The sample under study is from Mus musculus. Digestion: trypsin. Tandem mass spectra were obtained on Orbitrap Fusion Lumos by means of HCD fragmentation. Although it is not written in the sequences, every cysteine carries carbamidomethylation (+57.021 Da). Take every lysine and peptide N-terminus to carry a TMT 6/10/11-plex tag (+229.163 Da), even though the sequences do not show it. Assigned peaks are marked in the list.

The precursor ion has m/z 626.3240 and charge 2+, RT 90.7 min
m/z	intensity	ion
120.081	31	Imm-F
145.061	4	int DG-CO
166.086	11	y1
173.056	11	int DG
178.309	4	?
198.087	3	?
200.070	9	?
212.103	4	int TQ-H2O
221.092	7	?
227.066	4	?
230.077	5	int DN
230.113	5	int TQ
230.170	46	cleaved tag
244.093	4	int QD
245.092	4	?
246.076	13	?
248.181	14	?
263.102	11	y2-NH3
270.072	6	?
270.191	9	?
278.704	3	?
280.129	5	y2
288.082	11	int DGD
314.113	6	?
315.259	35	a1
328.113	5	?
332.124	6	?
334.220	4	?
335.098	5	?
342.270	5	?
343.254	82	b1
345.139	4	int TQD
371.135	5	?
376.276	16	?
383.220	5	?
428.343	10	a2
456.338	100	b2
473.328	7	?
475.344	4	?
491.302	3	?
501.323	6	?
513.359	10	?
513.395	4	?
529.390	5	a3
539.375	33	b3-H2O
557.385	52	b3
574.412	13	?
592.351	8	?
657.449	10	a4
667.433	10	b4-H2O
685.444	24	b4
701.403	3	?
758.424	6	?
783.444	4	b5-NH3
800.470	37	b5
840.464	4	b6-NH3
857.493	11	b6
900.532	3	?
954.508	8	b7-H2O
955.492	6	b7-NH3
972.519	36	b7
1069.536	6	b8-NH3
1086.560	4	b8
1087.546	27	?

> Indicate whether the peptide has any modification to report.
No modification to report.

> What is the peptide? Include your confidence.
IITQDGDNF
ID confidence: very high

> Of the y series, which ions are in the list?
y1 and y2.

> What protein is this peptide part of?
Retinol-binding protein 2 (Rbp2, Q08652), residues 42 to 50.

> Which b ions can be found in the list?
b1, b2, b3, b4, b5, b6, b7 and b8.